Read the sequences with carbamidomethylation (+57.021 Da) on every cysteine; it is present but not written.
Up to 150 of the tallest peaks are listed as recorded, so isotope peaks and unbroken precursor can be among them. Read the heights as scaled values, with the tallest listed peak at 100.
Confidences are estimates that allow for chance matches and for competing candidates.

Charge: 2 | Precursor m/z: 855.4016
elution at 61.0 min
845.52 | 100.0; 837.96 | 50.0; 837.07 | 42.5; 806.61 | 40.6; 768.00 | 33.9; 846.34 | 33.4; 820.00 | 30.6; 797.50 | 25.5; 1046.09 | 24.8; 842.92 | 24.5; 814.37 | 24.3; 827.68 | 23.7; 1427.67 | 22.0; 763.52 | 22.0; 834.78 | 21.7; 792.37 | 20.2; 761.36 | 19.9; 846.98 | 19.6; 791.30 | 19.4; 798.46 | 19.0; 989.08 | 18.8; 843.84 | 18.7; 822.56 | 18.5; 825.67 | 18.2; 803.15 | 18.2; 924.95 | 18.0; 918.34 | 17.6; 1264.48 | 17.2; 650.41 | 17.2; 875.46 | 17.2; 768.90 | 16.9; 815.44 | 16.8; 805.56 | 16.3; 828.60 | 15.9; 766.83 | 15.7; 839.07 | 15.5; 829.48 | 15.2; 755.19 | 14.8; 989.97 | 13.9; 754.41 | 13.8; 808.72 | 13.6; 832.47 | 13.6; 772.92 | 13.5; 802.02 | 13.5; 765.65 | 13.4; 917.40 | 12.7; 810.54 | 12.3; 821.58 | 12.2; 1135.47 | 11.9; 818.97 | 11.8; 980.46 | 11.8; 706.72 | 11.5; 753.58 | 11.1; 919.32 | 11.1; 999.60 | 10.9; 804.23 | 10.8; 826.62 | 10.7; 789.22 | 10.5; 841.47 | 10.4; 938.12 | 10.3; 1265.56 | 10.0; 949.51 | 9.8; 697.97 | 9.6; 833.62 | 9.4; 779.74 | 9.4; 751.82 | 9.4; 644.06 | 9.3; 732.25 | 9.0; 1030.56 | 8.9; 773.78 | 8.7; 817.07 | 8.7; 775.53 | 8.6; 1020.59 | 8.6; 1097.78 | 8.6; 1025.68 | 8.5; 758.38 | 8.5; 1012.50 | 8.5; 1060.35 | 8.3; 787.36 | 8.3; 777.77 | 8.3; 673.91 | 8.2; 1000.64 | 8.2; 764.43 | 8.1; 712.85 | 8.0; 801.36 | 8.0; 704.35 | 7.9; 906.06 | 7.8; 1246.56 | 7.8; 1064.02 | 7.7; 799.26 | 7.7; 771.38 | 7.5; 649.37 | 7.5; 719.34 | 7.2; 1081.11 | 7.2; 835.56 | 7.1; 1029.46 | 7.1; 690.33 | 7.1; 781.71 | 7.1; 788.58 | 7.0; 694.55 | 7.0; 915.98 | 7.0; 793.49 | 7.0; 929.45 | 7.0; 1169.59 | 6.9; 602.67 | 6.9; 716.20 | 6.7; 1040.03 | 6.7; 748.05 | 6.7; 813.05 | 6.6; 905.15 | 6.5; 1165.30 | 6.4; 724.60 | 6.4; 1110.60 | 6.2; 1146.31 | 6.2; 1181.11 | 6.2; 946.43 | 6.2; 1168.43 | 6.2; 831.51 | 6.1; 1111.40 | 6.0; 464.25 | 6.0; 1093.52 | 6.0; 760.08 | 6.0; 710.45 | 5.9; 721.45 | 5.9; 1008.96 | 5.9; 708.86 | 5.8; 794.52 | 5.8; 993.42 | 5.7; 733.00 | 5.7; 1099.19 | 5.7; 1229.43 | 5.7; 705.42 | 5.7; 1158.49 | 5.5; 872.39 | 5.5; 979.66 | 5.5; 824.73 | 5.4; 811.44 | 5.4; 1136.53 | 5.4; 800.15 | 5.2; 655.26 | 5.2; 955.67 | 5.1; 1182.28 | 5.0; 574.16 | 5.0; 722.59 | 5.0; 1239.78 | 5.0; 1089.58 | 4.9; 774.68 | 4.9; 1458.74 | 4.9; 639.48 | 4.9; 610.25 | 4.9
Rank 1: NPAYEDASVLWTESK
Probability correct: 99%
Modifications: none; Formula: C76H112N18O27; Monoisotopic mass: 1708.7944 Da; Error: -3.4 ppm; Matched intensity: 15%; Bonds covered: 8 of 14; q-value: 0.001; Order not shown by the fragments: N1-A3, S8-V9, T12-K15
Identified fragments: 845.52 [y7-NH3], 1427.67 [y12], 763.52 [y6], 761.36 [b7], 1264.48 [y11], 650.41 [y5], 1135.47 [y10], 1265.56 [y11 isotope], 949.51 [y8], 1020.59 [y9], 764.43 [y6 isotope], 690.33 [b6], 929.45 [b9-H2O], 464.25 [y4], 1136.53 [y10 isotope], 1458.74 [b13-H2O]

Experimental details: Proteolysis was carried out with trypsin. The spectra were recorded with CID fragmentation. The fragment scans are low resolution (about ±0.5 m/z).